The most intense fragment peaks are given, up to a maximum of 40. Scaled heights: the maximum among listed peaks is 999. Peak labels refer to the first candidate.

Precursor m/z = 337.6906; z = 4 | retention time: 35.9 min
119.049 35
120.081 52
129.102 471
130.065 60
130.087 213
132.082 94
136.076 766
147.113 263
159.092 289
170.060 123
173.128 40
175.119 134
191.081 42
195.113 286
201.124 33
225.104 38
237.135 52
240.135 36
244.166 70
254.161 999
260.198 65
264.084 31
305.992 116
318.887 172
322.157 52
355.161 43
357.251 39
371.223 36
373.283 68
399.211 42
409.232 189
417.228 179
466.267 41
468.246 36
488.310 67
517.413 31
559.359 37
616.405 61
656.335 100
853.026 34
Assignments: y1 (147.11), y2 (260.20), y3 (373.28), y4 (488.31), y5 (616.41), y7(2+) (466.27), b2 (254.16), b3 (417.23), y1-H2O (129.10), y1-NH3 (130.09), b2-NH3 (237.14), b3-H2O (399.21), imm(Y) (136.08), imm(W) (159.09)
Best candidate: RPYWEKDIIK
Confidence: high
Calculated mass: 1346.7347 Da
Error: -1.0 ppm
Bonds covered: 7 of 9
Protein: Large ribosomal subunit protein uL30m (MRPL30, Q8TCC3)
Position in protein: 78-87
Protein's organism: Homo sapiens
Precursor neutral mass: 1346.733 Da

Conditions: Organism: Homo sapiens. Enzyme: trypsin. Fragmentation type: HCD.